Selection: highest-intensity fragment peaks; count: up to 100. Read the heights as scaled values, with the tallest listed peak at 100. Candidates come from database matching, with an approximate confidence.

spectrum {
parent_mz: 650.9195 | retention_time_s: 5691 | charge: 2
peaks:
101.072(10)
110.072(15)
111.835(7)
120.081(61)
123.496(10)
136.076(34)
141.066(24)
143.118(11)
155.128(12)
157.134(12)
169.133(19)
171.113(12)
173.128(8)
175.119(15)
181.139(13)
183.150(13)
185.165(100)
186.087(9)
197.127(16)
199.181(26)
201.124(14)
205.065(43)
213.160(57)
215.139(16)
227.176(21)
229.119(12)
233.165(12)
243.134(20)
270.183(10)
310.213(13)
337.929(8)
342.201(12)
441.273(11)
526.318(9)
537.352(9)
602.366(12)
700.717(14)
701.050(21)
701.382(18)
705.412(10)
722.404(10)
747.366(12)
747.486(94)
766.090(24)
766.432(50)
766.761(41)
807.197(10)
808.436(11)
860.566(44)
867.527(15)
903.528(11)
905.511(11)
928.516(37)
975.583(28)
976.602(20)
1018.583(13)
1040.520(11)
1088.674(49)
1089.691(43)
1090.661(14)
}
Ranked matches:
#1 VILDLPLVIGSR(+6.02) [99%]
PTMs: a heavy SILAC label on R12
Molecular formula: C54[13C]6H107N15O16
Error: +1.8 ppm
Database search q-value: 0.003
From protein: Thioredoxin-interacting protein (TXNIP, Q9H3M7)
Residues: 288-299
Precursor neutral mass: 1299.824 Da
Order taken from the database: V1-I2, P6-L7, V8-S11
Marked peaks: 181.139 (y_1), 185.165 (a_2), 213.160 (b_2), 270.183 (int VIG), 310.213 (int PLV), 342.201 (int ILD), 441.273 (b_4), 537.352 (y_5), 747.486 (y_7), 860.566 (y_8), 975.583 (y_9), 1088.674 (y_10)

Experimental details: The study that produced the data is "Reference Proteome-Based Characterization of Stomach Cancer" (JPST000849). The specimen is from Homo sapiens. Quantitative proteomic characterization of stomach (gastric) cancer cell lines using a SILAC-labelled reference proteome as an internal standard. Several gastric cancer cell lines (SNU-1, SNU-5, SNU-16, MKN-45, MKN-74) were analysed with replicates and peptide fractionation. Gastric cancer cell lysates mixed with a heavy SILAC-labelled reference proteome, digested, peptides fractionated, and fractions analysed by LC-MS/MS on a Q Exactive. Sample conditions: strain: SNU-1; material: cells; health: stomach cancer; fraction: fraction 7. The digest was prepared with trypsin. MS instrument: Q Exactive | fragmentation: HCD.